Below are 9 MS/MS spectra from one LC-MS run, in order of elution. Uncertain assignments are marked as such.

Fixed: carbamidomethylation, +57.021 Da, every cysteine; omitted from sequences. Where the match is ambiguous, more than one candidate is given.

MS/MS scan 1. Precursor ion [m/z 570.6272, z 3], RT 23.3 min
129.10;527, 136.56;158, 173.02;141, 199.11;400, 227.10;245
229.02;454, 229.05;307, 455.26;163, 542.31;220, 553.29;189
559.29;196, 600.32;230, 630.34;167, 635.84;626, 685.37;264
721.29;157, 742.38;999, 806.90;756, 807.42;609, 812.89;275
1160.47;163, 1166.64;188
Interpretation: PENVAPRSGATAGAAGGR[Methyl]G
Confidence: less likely
Explained peaks:
129.10;527 (none), 136.56;158 (none), 173.02;141 (none), 199.11;400 (a2), 227.10;245 (b2)
229.02;454 (none), 229.05;307 (none), 455.26;163 (none), 542.31;220 (none), 553.29;189 (none)
559.29;196 (y7), 600.32;230 (y14++), 630.34;167 (y8), 635.84;626 (y15++), 685.37;264 (y16++)
721.29;157 (none), 742.38;999 (y17++), 806.90;756 (y18++), 807.42;609 (none), 812.89;275 (none)
1160.47;163 (none), 1166.64;188 (none)

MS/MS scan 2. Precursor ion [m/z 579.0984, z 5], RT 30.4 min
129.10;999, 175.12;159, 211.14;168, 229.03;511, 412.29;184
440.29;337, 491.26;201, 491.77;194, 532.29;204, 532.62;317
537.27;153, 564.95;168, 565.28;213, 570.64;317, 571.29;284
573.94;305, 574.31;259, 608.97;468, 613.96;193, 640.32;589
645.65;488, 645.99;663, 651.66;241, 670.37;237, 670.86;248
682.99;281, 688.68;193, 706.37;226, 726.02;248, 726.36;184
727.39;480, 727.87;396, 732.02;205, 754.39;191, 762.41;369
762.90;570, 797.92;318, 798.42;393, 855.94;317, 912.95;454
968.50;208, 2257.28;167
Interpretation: KTPIIEEEQNNAANTQ[Deamidated]KHPSRRSEL
Confidence: more likely than not
Close rivals: KTPIIEEEQNNAAN[Deamidated]TQKHPSRRSEL, less likely
The doubt is over which residue is modified.
Explained peaks for the leading candidate:
129.10;999 (none), 175.12;159 (none), 211.14;168 (none), 229.03;511 (none), 412.29;184 (a4)
440.29;337 (b4), 491.26;201 (y8++), 491.77;194 (none), 532.29;204 (none), 532.62;317 (y14+++)
537.27;153 (none), 564.95;168 (none), 565.28;213 (none), 570.64;317 (y15+++), 571.29;284 (none)
573.94;305 (none), 574.31;259 (none), 608.97;468 (none), 613.96;193 (none), 640.32;589 (b11-NH3++)
645.65;488 (none), 645.99;663 (none), 651.66;241 (none), 670.37;237 (y11++), 670.86;248 (none)
682.99;281 (none), 688.68;193 (none), 706.37;226 (none), 726.02;248 (none), 726.36;184 (none)
727.39;480 (y12++), 727.87;396 (none), 732.02;205 (none), 754.39;191 (y13-NH3++), 762.41;369 (none)
762.90;570 (y13++), 797.92;318 (none), 798.42;393 (y14++), 855.94;317 (none), 912.95;454 (none)
968.50;208 (none), 2257.28;167 (none)

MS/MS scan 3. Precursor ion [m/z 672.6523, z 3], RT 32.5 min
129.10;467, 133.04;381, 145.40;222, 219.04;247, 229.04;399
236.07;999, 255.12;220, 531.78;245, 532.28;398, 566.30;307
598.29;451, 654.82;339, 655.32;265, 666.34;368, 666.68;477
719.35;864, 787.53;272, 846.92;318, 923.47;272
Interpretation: KTGVHHYSGNNIELGTACG picked at isotope +1
Confidence: about even
Explained peaks:
129.10;467 (none), 133.04;381 (Imm-C(cam)), 145.40;222 (none), 219.04;247 (none), 229.04;399 (none)
236.07;999 (y2), 255.12;220 (none), 531.78;245 (none), 532.28;398 (none), 566.30;307 (none)
598.29;451 (b11++), 654.82;339 (b12++), 655.32;265 (none), 666.34;368 (none), 666.68;477 (none)
719.35;864 (b13++), 787.53;272 (none), 846.92;318 (none), 923.47;272 (none)

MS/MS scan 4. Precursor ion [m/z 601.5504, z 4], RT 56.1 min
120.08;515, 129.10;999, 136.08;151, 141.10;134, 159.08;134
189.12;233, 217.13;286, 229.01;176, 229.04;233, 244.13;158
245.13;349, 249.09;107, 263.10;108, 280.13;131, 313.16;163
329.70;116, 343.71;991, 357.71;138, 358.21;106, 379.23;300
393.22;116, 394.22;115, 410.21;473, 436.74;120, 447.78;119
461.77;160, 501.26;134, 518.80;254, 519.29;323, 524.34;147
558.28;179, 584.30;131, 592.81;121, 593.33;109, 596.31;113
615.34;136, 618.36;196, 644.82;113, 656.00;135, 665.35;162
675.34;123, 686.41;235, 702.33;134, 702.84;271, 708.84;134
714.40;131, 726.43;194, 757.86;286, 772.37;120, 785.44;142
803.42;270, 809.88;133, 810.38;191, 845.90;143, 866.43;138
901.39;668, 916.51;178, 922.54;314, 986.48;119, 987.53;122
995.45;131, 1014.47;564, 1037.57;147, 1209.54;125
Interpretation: KRLGCVASQN[Deamidated]GEDAIKQHPFF
Confidence: highly likely
Precursor error: -3.2 ppm
Bonds covered: 11 of 20
Protein: Protein kinase C epsilon type (PRKCE, Q02156)
Species: Homo sapiens
Explained peaks:
120.08;515 (Imm-F), 129.10;999 (none), 136.08;151 (none), 141.10;134 (none), 159.08;134 (none)
189.12;233 (none), 217.13;286 (none), 229.01;176 (none), 229.04;233 (none), 244.13;158 (none)
245.13;349 (none), 249.09;107 (none), 263.10;108 (none), 280.13;131 (none), 313.16;163 (y2)
329.70;116 (none), 343.71;991 (none), 357.71;138 (b6++), 358.21;106 (none), 379.23;300 (none)
393.22;116 (b7++), 394.22;115 (int KQH), 410.21;473 (y3), 436.74;120 (b8++), 447.78;119 (none)
461.77;160 (none), 501.26;134 (none), 518.80;254 (none), 519.29;323 (none), 524.34;147 (none)
558.28;179 (b10++), 584.30;131 (none), 592.81;121 (none), 593.33;109 (none), 596.31;113 (none)
615.34;136 (b5), 618.36;196 (none), 644.82;113 (y11++), 656.00;135 (none), 665.35;162 (none)
675.34;123 (none), 686.41;235 (a6), 702.33;134 (y12++), 702.84;271 (none), 708.84;134 (b13++)
714.40;131 (b6), 726.43;194 (none), 757.86;286 (y13-NH3++), 772.37;120 (none), 785.44;142 (b7)
803.42;270 (y6), 809.88;133 (y14++), 810.38;191 (y14++ isotope), 845.90;143 (none), 866.43;138 (none)
901.39;668 (none), 916.51;178 (y7), 922.54;314 (none), 986.48;119 (none), 987.53;122 (y8)
995.45;131 (none), 1014.47;564 (none), 1037.57;147 (none), 1209.54;125 (none)

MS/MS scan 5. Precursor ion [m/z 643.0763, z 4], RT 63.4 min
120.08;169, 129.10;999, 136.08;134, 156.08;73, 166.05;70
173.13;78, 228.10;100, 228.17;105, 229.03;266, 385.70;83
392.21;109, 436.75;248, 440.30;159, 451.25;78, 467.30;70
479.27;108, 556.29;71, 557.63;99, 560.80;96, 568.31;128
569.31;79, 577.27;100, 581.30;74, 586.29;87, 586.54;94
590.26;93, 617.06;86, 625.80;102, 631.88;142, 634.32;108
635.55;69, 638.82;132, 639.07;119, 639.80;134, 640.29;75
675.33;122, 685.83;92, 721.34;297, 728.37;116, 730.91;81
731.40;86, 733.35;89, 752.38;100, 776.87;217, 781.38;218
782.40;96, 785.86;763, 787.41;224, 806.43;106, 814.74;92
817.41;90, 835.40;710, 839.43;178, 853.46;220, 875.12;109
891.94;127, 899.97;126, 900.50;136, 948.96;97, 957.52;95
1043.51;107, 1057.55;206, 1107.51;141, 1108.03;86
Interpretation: KVKEGMNIVEAMERFGSRN[Deamidated]GKTS
Confidence: highly likely
Precursor error: -1.1 ppm
Bonds covered: 9 of 22
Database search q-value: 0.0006
Protein: Peptidyl-prolyl cis-trans isomerase A (PPIA, P62937)
Species: Homo sapiens
Explained peaks:
120.08;169 (Imm-F), 129.10;999 (none), 136.08;134 (none), 156.08;73 (none), 166.05;70 (none)
173.13;78 (none), 228.10;100 (none), 228.17;105 (b2), 229.03;266 (none), 385.70;83 (b7-NH3++)
392.21;109 (y4), 436.75;248 (none), 440.30;159 (none), 451.25;78 (none), 467.30;70 (b4-H2O)
479.27;108 (none), 556.29;71 (b10-NH3++), 557.63;99 (none), 560.80;96 (none), 568.31;128 (none)
569.31;79 (none), 577.27;100 (none), 581.30;74 (none), 586.29;87 (none), 586.54;94 (none)
590.26;93 (none), 617.06;86 (none), 625.80;102 (none), 631.88;142 (none), 634.32;108 (none)
635.55;69 (none), 638.82;132 (precursor-NH3++++), 639.07;119 (precursor-NH3++++ isotope), 639.80;134 (none), 640.29;75 (none)
675.33;122 (none), 685.83;92 (y12++), 721.34;297 (y13++), 728.37;116 (none), 730.91;81 (none)
731.40;86 (none), 733.35;89 (y7-NH3), 752.38;100 (none), 776.87;217 (y14-H2O++), 781.38;218 (y21+++)
782.40;96 (none), 785.86;763 (y14++), 787.41;224 (b7), 806.43;106 (none), 814.74;92 (none)
817.41;90 (none), 835.40;710 (y15++), 839.43;178 (none), 853.46;220 (none), 875.12;109 (none)
891.94;127 (y16++), 899.97;126 (none), 900.50;136 (b8), 948.96;97 (y17++), 957.52;95 (none)
1043.51;107 (none), 1057.55;206 (none), 1107.51;141 (y20++), 1108.03;86 (none)

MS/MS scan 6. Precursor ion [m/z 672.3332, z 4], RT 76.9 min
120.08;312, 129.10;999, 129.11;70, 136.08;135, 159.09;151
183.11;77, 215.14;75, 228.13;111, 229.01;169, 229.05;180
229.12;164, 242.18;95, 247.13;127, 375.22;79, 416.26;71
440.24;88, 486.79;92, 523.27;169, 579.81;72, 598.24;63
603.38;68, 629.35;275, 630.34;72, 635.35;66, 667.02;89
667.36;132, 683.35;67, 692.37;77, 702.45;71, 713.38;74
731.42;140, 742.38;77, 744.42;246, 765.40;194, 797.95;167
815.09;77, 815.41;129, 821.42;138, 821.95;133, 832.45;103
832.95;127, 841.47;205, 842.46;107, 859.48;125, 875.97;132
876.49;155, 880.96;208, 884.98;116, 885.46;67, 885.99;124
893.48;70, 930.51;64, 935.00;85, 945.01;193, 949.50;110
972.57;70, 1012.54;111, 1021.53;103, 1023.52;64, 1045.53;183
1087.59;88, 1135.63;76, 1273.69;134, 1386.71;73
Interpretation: KRNENM[Oxidation]AKGLQRALLQQQ[Deamidated]PEDDS
Confidence: less likely
Close rivals: KRNENM[Oxidation]AKGLQRALLQQ[Deamidated]QPEDDS, less likely; KRNENM[Oxidation]AKGLQRALLQ[Deamidated]QQPEDDS, less likely; KRNENM[Oxidation]AKGLQ[Deamidated]RALLQQQPEDDS, less likely
The doubt is over which residue is modified.
Explained peaks for the leading candidate:
120.08;312 (none), 129.10;999 (none), 129.11;70 (none), 136.08;135 (none), 159.09;151 (none)
183.11;77 (none), 215.14;75 (none), 228.13;111 (none), 229.01;169 (none), 229.05;180 (none)
229.12;164 (none), 242.18;95 (none), 247.13;127 (none), 375.22;79 (none), 416.26;71 (none)
440.24;88 (none), 486.79;92 (none), 523.27;169 (b9++), 579.81;72 (none), 598.24;63 (none)
603.38;68 (none), 629.35;275 (none), 630.34;72 (none), 635.35;66 (none), 667.02;89 (none)
667.36;132 (none), 683.35;67 (none), 692.37;77 (none), 702.45;71 (none), 713.38;74 (b12-NH3++)
731.42;140 (none), 742.38;77 (none), 744.42;246 (none), 765.40;194 (none), 797.95;167 (none)
815.09;77 (none), 815.41;129 (none), 821.42;138 (y14++), 821.95;133 (none), 832.45;103 (none)
832.95;127 (none), 841.47;205 (none), 842.46;107 (none), 859.48;125 (none), 875.97;132 (none)
876.49;155 (none), 880.96;208 (none), 884.98;116 (none), 885.46;67 (none), 885.99;124 (none)
893.48;70 (none), 930.51;64 (none), 935.00;85 (none), 945.01;193 (none), 949.50;110 (y17++)
972.57;70 (none), 1012.54;111 (none), 1021.53;103 (none), 1023.52;64 (none), 1045.53;183 (b9)
1087.59;88 (none), 1135.63;76 (none), 1273.69;134 (none), 1386.71;73 (none)

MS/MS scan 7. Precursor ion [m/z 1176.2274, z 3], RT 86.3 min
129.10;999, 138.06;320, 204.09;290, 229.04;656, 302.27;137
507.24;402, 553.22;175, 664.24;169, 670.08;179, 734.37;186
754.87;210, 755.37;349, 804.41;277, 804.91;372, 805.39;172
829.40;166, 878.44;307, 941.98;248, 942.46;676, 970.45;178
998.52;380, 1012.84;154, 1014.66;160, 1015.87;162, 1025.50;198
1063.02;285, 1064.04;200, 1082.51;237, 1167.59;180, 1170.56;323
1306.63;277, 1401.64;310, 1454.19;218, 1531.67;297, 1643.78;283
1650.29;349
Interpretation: KVTGTLDAN[Deamidated]RSSYDVFQLEFNDGAYNIKDSTG
Confidence: more likely than not
Explained peaks:
129.10;999 (none), 138.06;320 (none), 204.09;290 (none), 229.04;656 (none), 302.27;137 (none)
507.24;402 (y5), 553.22;175 (none), 664.24;169 (none), 670.08;179 (none), 734.37;186 (y7)
754.87;210 (none), 755.37;349 (b14++), 804.41;277 (none), 804.91;372 (b15++), 805.39;172 (none)
829.40;166 (none), 878.44;307 (b16++), 941.98;248 (none), 942.46;676 (b17++), 970.45;178 (none)
998.52;380 (none), 1012.84;154 (none), 1014.66;160 (none), 1015.87;162 (none), 1025.50;198 (y10)
1063.02;285 (none), 1064.04;200 (none), 1082.51;237 (none), 1167.59;180 (none), 1170.56;323 (precursor-NH3+++)
1306.63;277 (b24-H2O++), 1401.64;310 (y13), 1454.19;218 (b26++), 1531.67;297 (none), 1643.78;283 (y15)
1650.29;349 (y30++)

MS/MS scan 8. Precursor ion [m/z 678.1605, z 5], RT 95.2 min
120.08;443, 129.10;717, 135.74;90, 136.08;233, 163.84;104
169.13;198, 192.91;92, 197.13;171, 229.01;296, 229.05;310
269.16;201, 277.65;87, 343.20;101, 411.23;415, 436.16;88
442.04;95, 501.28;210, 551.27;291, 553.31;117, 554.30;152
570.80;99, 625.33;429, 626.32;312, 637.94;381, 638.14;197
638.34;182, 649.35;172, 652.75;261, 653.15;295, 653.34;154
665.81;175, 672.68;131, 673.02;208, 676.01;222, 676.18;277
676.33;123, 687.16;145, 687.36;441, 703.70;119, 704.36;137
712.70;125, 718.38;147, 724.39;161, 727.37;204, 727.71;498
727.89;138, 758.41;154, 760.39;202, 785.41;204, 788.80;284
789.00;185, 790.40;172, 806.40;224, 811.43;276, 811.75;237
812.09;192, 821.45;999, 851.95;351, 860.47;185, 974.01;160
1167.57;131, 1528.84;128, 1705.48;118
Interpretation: KRTN[Deamidated]QRGAEILADTFKDYAVSTVPVADGLHL
Confidence: more likely than not
Close rivals: KRTNQ[Deamidated]RGAEILADTFKDYAVSTVPVADGLHL, less likely
The doubt is over which residue is modified.
Protein: N(G),N(G)-dimethylarginine dimethylaminohydrolase 1 (DDAH1, O94760)
Species: Homo sapiens
Explained peaks for the leading candidate:
120.08;443 (Imm-F), 129.10;717 (none), 135.74;90 (none), 136.08;233 (Imm-Y), 163.84;104 (none)
169.13;198 (none), 192.91;92 (none), 197.13;171 (none), 229.01;296 (none), 229.05;310 (none)
269.16;201 (y2), 277.65;87 (y5++), 343.20;101 (none), 411.23;415 (y8++), 436.16;88 (none)
442.04;95 (none), 501.28;210 (b4), 551.27;291 (none), 553.31;117 (none), 554.30;152 (y5)
570.80;99 (none), 625.33;429 (y6), 626.32;312 (none), 637.94;381 (none), 638.14;197 (none)
638.34;182 (none), 649.35;172 (b17+++), 652.75;261 (none), 653.15;295 (none), 653.34;154 (none)
665.81;175 (none), 672.68;131 (none), 673.02;208 (none), 676.01;222 (none), 676.18;277 (none)
676.33;123 (none), 687.16;145 (none), 687.36;441 (none), 703.70;119 (b18+++), 704.36;137 (none)
712.70;125 (none), 718.38;147 (none), 724.39;161 (y7), 727.37;204 (b19+++), 727.71;498 (b19+++ isotope)
727.89;138 (b13++), 758.41;154 (none), 760.39;202 (b20+++), 785.41;204 (none), 788.80;284 (none)
789.00;185 (none), 790.40;172 (none), 806.40;224 (none), 811.43;276 (none), 811.75;237 (none)
812.09;192 (none), 821.45;999 (y8), 851.95;351 (b15++), 860.47;185 (none), 974.01;160 (none)
1167.57;131 (none), 1528.84;128 (none), 1705.48;118 (none)

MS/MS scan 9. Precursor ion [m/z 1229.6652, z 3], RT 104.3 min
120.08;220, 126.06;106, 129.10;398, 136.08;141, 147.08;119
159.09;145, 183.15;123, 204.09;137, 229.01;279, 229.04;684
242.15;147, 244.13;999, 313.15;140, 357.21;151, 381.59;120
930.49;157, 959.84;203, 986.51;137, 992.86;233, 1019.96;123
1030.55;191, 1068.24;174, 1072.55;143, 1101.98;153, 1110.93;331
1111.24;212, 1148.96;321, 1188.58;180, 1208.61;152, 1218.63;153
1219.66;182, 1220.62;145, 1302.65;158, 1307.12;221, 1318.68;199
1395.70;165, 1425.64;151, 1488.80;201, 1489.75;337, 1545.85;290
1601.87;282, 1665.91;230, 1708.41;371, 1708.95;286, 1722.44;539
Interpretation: KLEAAEDIAYQLSRSRN[Deamidated]ITYLPAGQSVLLQLPQ
Confidence: about even
Close rivals: KLEAAEDIAYQ[Deamidated]LSRSRNITYLPAGQSVLLQLPQ, less likely
The doubt is over which residue is modified.
Explained peaks for the leading candidate:
120.08;220 (none), 126.06;106 (none), 129.10;398 (none), 136.08;141 (Imm-Y), 147.08;119 (y1)
159.09;145 (none), 183.15;123 (none), 204.09;137 (none), 229.01;279 (none), 229.04;684 (none)
242.15;147 (none), 244.13;999 (y2), 313.15;140 (none), 357.21;151 (y3), 381.59;120 (none)
930.49;157 (none), 959.84;203 (none), 986.51;137 (none), 992.86;233 (none), 1019.96;123 (none)
1030.55;191 (b18++), 1068.24;174 (none), 1072.55;143 (b19-NH3++), 1101.98;153 (none), 1110.93;331 (none)
1111.24;212 (none), 1148.96;321 (none), 1188.58;180 (none), 1208.61;152 (none), 1218.63;153 (none)
1219.66;182 (y22-NH3++), 1220.62;145 (none), 1302.65;158 (none), 1307.12;221 (none), 1318.68;199 (none)
1395.70;165 (b25++), 1425.64;151 (none), 1488.80;201 (b27++), 1489.75;337 (none), 1545.85;290 (none)
1601.87;282 (b29++), 1665.91;230 (b30++), 1708.41;371 (none), 1708.95;286 (none), 1722.44;539 (b31++)

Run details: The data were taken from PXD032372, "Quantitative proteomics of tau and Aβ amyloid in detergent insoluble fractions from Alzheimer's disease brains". Sampled organism(s): Homo sapiens. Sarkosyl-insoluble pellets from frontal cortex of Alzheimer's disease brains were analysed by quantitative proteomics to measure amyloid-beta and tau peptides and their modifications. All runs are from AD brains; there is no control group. Sample conditions: material: frontal cortex; clinical group: Alzheimer's disease. Protease used: Lys-N. MS2 spectra: HCD, acquired on Orbitrap Eclipse.